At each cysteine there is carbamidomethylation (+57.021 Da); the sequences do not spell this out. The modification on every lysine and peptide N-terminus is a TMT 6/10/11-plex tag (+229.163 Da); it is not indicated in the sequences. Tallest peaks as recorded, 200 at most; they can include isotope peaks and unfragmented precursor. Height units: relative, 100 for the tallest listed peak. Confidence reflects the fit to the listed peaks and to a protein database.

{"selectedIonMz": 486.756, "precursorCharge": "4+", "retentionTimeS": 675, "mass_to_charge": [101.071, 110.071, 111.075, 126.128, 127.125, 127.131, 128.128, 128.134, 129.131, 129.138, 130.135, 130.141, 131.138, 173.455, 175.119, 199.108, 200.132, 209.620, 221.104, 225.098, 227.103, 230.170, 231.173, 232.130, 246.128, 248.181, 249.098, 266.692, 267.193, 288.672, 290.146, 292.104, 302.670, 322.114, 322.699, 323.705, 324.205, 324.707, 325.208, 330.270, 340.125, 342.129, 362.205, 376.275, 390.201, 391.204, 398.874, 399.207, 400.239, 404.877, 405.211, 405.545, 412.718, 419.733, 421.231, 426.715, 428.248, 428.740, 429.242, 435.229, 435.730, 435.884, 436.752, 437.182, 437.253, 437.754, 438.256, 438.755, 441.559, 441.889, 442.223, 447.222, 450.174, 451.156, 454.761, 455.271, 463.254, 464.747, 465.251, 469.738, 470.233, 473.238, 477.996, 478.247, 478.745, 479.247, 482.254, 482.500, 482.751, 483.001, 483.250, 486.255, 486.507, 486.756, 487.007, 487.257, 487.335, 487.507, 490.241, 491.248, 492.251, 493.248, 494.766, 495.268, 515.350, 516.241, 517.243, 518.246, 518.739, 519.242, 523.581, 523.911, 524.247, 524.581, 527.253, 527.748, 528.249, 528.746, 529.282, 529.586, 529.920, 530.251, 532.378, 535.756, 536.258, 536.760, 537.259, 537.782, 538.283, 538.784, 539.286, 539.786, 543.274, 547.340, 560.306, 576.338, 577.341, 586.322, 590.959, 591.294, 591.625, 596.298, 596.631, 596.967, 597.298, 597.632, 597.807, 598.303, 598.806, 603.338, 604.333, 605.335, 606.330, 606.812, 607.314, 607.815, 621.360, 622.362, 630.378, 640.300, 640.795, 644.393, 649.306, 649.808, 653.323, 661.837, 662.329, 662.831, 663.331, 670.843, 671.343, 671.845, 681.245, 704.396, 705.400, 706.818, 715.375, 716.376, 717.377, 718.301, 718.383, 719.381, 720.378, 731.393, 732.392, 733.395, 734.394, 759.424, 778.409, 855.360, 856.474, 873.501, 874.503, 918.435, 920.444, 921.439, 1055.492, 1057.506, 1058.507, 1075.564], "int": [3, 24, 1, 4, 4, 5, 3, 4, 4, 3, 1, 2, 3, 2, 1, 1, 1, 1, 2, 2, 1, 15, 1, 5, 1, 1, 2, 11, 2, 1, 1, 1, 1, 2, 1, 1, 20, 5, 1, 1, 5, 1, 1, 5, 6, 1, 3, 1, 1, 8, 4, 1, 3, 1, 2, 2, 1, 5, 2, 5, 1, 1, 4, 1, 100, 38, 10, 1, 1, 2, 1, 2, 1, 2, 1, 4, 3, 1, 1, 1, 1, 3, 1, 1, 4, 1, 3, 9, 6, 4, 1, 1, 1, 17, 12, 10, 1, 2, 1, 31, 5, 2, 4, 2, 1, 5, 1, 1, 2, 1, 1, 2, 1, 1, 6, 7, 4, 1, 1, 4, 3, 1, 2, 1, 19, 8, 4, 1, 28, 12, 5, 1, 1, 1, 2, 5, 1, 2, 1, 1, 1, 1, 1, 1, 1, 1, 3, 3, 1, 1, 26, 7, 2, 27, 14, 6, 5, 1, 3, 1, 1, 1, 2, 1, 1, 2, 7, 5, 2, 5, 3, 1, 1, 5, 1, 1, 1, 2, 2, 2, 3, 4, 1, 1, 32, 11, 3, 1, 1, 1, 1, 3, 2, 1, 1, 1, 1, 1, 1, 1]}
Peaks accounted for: 376.275 (y1); 532.378 (y2); 266.692 (y2^2); 324.205 (y3^2); 873.501 (y5); 437.253 (y5^2); 494.766 (y6^2); 1075.564 (y7); 538.283 (y7^2); 606.812 (y8^2); 404.877 (y8^3); 670.843 (y9^2); 390.201 (b1); 491.248 (b2); 604.333 (b3); 732.392 (b4); 435.229 (b5^2); 478.745 (b6^2); 536.258 (b7^2); 649.306 (b9^2); 706.818 (b10^2); 523.581 (b11^3); 515.350 (y2-17); 630.378 (y3-17); 759.424 (y4-17); 856.474 (y5-17); 428.248 (y5-18^2); 428.740 (y5-17^2); 529.282 (y7-18^2); 597.807 (y8-18^2); 661.837 (y9-18^2); 662.329 (y9-17^2); 718.383 (y10-18^2); 473.238 (b2-18); 586.322 (b3-18); 426.715 (b5-17^2); 469.738 (b6-18^2); 470.233 (b6-17^2); 527.253 (b7-18^2); 527.748 (b7-17^2); 640.300 (b9-18^2); 362.205 (a1); 463.254 (a2); 576.338 (a3); 704.396 (a4); 482.254 (prec-18^4); 482.500 (prec-17^4); 486.756 (prec^4); 199.108 (internal PE-28); 225.098 (internal HS); 227.103 (internal PE); 322.114 (internal HSD-18); 340.125 (internal HSD); 342.129 (internal DPE); 101.071 (imm(Q)); 110.071 (imm(H)); 230.170 (tag ion); 126.128 (reporter); 127.125 (reporter); 127.131 (reporter); 128.128 (reporter); 128.134 (reporter); 129.131 (reporter); 129.138 (reporter); 130.135 (reporter); 130.141 (reporter); 131.138 (reporter); 111.075 (imm(H)+i); 231.173 (tag ion+i); 267.193 (y2^2+i); 324.707 (y3^2+i); 325.208 (y3^2+2i); 391.204 (b1+i); 405.211 (y8^3+i); 405.545 (y8^3+2i); 429.242 (y5-17^2+i); 435.730 (b5^2+i); 437.754 (y5^2+i); 438.256 (y5^2+2i); 438.755 (y5^2+3i); 479.247 (b6^2+i); 482.751 (prec-17^4+i); 483.001 (prec-17^4+2i); 483.250 (prec-17^4+3i); 487.007 (prec^4+i); 487.257 (prec^4+2i); 487.507 (prec^4+3i); 492.251 (b2+i); 495.268 (y6^2+i); 523.911 (b11^3+i); 524.247 (b11^3+2i); 524.581 (b11^3+3i); 528.249 (b7-17^2+i); 528.746 (b7-17^2+2i); 536.760 (b7^2+i); 537.259 (b7^2+2i); 538.784 (y7^2+i); 539.286 (y7^2+2i); 539.786 (y7^2+3i); 577.341 (a3+i); 598.303 (y8-18^2+i); 598.806 (y8-18^2+2i); 605.335 (b3+i); 607.314 (y8^2+i); 607.815 (y8^2+2i); 649.808 (b9^2+i); 662.831 (y9-17^2+i); 663.331 (y9-17^2+2i); 671.343 (y9^2+i); 671.845 (y9^2+2i); 705.400 (a4+i); 733.395 (b4+i); 734.394 (b4+2i); 874.503 (y5+i)
Potential peptides:
#1 CTLQHSDPEDRK (99%)
Mods: only the fixed ones
Elemental formula: C75[13C]8H136N22[15N]2O27S
Monoisotopic mass: 1942.9937 Da
Explained intensity: 85%
Backbone bonds with an ion: 10 of 11
Organism: Homo sapiens
Observed mass: 1942.995 Da
Order not fixed by the main ion series: P8-E9

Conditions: The sample material stems from Homo sapiens. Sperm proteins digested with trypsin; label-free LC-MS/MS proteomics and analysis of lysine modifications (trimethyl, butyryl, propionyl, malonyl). Sample conditions: material: sperm from semen; clinical group: normal. Digest: trypsin. How were the spectra acquired? On Orbitrap Fusion, using HCD.